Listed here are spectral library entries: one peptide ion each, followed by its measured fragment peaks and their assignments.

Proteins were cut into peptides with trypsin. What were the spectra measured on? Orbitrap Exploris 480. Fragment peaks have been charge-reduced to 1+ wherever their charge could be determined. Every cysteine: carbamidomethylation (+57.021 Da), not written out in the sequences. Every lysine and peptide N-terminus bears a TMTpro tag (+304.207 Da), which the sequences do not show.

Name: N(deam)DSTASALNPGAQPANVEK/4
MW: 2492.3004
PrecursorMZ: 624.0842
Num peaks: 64
136.075 43
141.102 7
155.081 8
167.081 6
185.092 9
186.124 5
195.076 8
210.025 7
212.103 4
213.087 10
226.118 7 internal-PGA
227.074 6
227.085 4
230.170 7
232.140 10
243.145 7
283.140 4 internal-PAN
305.214 11 whole tag
320.225 6
321.209 12
323.225 5
336.220 5
354.176 15 internal-PGAQ
376.149 6
388.237 5 y(4)-H2O++
388.740 8
425.238 21
449.268 8
451.319 34 y(1)+
467.724 8
531.251 6
535.268 6 b(2)+
545.303 6
550.315 20
554.325 6
580.362 38 y(2)+
596.303 6
612.330 47
663.400 12
679.429 4 y(3)+
705.338 8 b(4)-H2O+
723.349 8 b(4)+
774.469 4
775.394 28
775.469 5 y(4)-H2O+
776.375 7 b(5)-H2O+
776.470 6
778.427 11
793.472 10 y(4)+
794.383 10 b(5)+
845.395 5
847.510 4
862.404 8
863.406 46 b(6)-H2O+
904.436 22
952.454 14 b(7)+
987.472 14
1005.478 6
1065.538 5 b(8)+
1091.600 37
1094.595 6
1134.524 5
1179.578 9 b(9)+
1247.726 100
Posterior probability: 98%